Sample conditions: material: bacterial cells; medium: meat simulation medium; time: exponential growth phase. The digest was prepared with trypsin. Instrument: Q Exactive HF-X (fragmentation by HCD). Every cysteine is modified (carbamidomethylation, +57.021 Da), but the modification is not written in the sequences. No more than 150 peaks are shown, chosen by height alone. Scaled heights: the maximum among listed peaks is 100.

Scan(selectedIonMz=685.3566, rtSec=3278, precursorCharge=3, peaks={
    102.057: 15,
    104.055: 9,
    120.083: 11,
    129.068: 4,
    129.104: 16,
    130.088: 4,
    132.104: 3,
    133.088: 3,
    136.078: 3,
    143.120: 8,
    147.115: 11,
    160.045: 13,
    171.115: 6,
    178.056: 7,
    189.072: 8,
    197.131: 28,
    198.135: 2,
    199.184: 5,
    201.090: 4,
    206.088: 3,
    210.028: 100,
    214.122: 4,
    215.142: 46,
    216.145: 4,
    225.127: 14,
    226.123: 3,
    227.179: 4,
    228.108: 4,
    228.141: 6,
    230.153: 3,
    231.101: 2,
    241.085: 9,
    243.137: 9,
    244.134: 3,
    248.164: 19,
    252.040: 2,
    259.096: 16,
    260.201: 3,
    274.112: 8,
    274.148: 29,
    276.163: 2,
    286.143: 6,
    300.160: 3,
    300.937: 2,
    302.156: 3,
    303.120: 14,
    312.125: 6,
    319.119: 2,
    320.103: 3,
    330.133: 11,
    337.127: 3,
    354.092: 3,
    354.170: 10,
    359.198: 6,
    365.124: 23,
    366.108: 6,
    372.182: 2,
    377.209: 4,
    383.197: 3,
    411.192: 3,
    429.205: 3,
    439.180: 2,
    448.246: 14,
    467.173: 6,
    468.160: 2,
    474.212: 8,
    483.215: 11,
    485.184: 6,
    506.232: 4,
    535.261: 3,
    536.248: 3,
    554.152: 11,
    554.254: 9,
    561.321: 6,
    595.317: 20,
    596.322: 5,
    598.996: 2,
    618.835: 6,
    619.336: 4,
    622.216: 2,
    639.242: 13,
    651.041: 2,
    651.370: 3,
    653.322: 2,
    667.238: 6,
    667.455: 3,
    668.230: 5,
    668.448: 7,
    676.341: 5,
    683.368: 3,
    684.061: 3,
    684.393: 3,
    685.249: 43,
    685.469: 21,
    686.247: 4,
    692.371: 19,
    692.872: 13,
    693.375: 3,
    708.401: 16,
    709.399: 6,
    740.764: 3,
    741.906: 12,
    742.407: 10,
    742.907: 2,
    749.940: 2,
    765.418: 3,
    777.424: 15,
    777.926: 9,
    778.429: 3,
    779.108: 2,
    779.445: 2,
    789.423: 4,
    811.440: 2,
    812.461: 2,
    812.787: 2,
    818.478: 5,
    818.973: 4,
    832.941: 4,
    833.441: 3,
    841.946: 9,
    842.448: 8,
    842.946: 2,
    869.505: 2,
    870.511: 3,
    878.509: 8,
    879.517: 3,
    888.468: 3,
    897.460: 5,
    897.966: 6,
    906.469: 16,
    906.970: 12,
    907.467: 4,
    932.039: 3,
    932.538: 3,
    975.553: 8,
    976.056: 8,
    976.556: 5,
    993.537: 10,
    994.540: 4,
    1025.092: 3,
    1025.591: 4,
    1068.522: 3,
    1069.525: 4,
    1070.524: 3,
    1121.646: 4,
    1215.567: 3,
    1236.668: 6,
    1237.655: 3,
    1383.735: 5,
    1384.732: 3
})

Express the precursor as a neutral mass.
2053.048 Da, which is the difference m/z − 1.00728 multiplied by 3.

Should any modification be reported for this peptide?
No, none to report.

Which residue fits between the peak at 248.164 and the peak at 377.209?
The interval measures 129.045 and matches glutamate (E), residue mass 129.043.

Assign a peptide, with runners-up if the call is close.
EIEEAVFDKDGLLFAETK (prob. 0.99)

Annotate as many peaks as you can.
* 102.057 = a1
* 120.083 = imm(F)
* 129.104 = y1-H2O
* 130.088 = y1-NH3
* 147.115 = y1
* 215.142 = a2
* 216.145 = a2 isotope
* 225.127 = b2-H2O
* 230.153 = y2-H2O
* 243.137 = b2
* 248.164 = y2
* 286.143 = int DGL
* 300.160 = int EAV
* 312.125 = int EEA-H2O
* 330.133 = int EEA
* 354.170 = b3-H2O
* 359.198 = y3-H2O
* 372.182 = b3
* 377.209 = y3
* 429.205 = int EEAV
* 448.246 = y4
* 483.215 = b4-H2O
* 506.232 = int FDKD
* 554.254 = b5-H2O
* 561.321 = y10^2
* 595.317 = y5
* 596.322 = y5 isotope
* 618.835 = y11^2
* 619.336 = y11^2 isotope
* 653.322 = b6-H2O
* 683.368 = y12-H2O^2
* 692.371 = y12^2
* 692.872 = y12^2 isotope
* 693.375 = y12^2 2nd isotope
* 708.401 = y6
* 709.399 = y6 isotope
* 741.906 = y13^2
* 742.407 = y13^2 isotope
* 742.907 = y13^2 2nd isotope
* 777.424 = y14^2
* 777.926 = y14^2 isotope
* 778.429 = y14^2 2nd isotope
* 832.941 = y15-H2O^2
* 833.441 = y15-H2O^2 isotope
* 841.946 = y15^2
* 842.448 = y15^2 isotope
* 842.946 = y15^2 2nd isotope
* 878.509 = y8
* 879.517 = y8 isotope
* 897.460 = y16-H2O^2
* 897.966 = y16-H2O^2 isotope
* 906.469 = y16^2
* 906.970 = y16^2 isotope
* 907.467 = y16^2 2nd isotope
* 993.537 = y9
* 994.540 = y9 isotope
* 1215.567 = b11-H2O
* 1236.668 = y11
* 1383.735 = y12
* 1384.732 = y12 isotope

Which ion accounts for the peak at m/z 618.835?
m/z 618.835 is assigned as y11^2, that is, the last 11 residues (DKDGLLFAETK), charge 2+.

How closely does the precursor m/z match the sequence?
Error in ppm: +10.9 (calculated m/z 685.3491).